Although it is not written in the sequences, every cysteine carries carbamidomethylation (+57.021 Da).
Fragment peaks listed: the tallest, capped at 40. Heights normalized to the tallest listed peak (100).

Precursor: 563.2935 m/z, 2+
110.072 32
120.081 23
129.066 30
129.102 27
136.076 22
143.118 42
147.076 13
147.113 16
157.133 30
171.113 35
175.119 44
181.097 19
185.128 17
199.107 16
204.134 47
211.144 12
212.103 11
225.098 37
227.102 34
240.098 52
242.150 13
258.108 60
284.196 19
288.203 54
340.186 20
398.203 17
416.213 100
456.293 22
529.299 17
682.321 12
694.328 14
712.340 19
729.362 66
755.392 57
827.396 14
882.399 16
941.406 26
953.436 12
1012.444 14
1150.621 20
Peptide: QEIFNYRR
Certainty: strong
Theoretical neutral mass: 1124.5727 Da | Precursor error: -0.2 ppm | Intensity explained: 22% | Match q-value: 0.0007 | From protein: SFRICE_034236 (SFRICE_034236, A0A2H1WQM9) | Residues: 7-14 | Order not fixed by the main ion series: Q1-E2, F4-R7
Marked peaks:
imm. F	120.081
imm. Y	136.076
y(1)	175.119
b(2)-H2O	240.098
b(2)	258.108
y(5)	755.392

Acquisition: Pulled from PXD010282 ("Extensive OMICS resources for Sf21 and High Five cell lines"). Organisms in this study: Spodoptera frugiperda and Trichoplusia ni. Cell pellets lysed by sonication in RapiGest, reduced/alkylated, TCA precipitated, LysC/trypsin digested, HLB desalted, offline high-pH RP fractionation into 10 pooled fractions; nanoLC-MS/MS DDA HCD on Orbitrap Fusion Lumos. Sample details: strain: Sf21; material: cells; extract: tryptic peptides, high pH reversed-phase prefractionated; method: MaxQuant Andromeda peak list, HCD FTMS. Proteolysis was carried out with trypsin. The software merged each recognised isotope cluster into one peak at charge 1.